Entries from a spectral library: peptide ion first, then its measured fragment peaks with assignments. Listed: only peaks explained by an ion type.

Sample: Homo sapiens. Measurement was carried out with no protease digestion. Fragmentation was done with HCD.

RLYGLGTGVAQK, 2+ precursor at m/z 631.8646
129.103/40 = y(1)-H2O,
130.087/23 = y(1)-NH3,
147.113/40 = y(1),
200.103/12 = internal AQ,
257.161/32 = y(2)-H2O,
258.144/48 = y(2)-NH3,
275.171/22 = y(2),
329.183/8 = y(3)-NH3,
346.209/32 = y(3),
400.723/23 = b(8)-H2O 2+,
433.255/6 = b(3),
459.266/7 = b(9) 2+,
502.298/6 = y(5),
575.369/7 = a(5),
603.356/15 = b(5),
622.863/5 = prec-H2O 2+,
623.352/42 = prec-NH3 2+,
660.382/17 = b(6),
761.429/12 = b(7),
790.459/7 = a(8),
801.430/8 = b(8)-NH3,
818.452/83 = b(8),
889.523/62 = a(9),
917.521/79 = b(9),
960.564/59 = a(10),
988.560/100 = b(10),
1088.621/24 = y(11)-H2O,
1116.619/48 = b(11)
Assignment confidence: confident

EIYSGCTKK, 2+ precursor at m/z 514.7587
129.103/23 = y(1)-H2O,
130.086/3 = y(1)-NH3,
136.076/67 = immonium Y,
147.113/8 = y(1),
215.139/83 = a(2),
223.109/6 = internal YS-CO,
225.125/7 = b(2)-H2O,
230.150/6 = internal TK,
243.134/19 = b(2),
251.103/5 = internal YS,
275.208/8 = y(2),
312.163/5 = y(6) 2+,
349.117/4 = internal SGCT,
376.255/3 = y(3),
384.690/4 = y(7)-H2O 2+,
385.186/4 = y(7)-NH3 2+,
388.190/5 = b(3)-H2O,
393.695/21 = y(7) 2+,
450.237/2 = y(8) 2+,
475.218/2 = b(4)-H2O,
479.264/6 = y(4),
505.750/37 = prec-H2O 2+,
518.273/3 = y(5)-H2O,
536.286/27 = y(5),
605.306/5 = y(6)-H2O,
623.319/75 = y(6),
768.371/7 = y(7)-H2O,
769.360/3 = y(7)-NH3,
786.382/100 = y(7),
882.395/2 = b(8)
Assignment confidence: confident

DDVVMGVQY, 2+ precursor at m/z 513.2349
136.076/100 = immonium Y,
182.081/94 = y(1),
203.067/27 = a(2),
231.063/55 = b(2),
285.159/27 = internal GVQ,
288.140/45 = internal VMG,
292.130/70 = y(2)-H2O,
293.111/77 = y(2)-NH3,
302.137/29 = a(3),
310.142/34 = y(2),
330.130/97 = b(3),
416.202/16 = internal MGVQ,
429.201/45 = b(4),
599.250/18 = b(6)-H2O,
617.262/35 = b(6)
Assignment confidence: confident